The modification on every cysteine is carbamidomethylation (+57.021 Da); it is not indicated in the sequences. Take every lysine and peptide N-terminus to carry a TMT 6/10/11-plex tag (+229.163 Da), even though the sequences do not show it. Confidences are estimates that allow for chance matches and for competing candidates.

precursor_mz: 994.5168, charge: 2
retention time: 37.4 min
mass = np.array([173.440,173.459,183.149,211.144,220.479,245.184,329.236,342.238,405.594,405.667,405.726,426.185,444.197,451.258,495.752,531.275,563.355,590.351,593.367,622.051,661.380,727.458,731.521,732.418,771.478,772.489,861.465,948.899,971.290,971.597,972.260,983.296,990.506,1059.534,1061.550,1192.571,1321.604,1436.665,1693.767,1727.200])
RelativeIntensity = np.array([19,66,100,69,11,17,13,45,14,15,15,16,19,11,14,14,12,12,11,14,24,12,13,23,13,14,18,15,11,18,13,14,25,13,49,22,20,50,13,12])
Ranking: {"VGGFAAEEAMEDPIPIL": 0.99}
Modifications: only the fixed ones
Molecular formula: C87[13C]4H143N18[15N]O28S
Monoisotopic mass: 1987.0175 Da
Matched intensity: 35%
Bonds covered: 12 of 16
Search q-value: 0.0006
Peak assignments: 245.184 = y2 +IL; 342.238 = y3 +P; 329.236 = b1 +V; 590.351 = b4 +GGF; 661.380 = b5 +A; 732.418 = b6 +A; 861.465 = b7 +E; 990.506 = b8 +E; 1061.550 = b9 +A; 1192.571 = b10 +M; 1321.604 = b11 +E; 1436.665 = b12 +D

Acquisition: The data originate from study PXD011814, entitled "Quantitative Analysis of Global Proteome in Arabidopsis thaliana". Sample from Arabidopsis thaliana. Sample details: material: seedling. Proteolysis was carried out with trypsin. The fragmentation method was HCD, and the measurements were made on Q Exactive.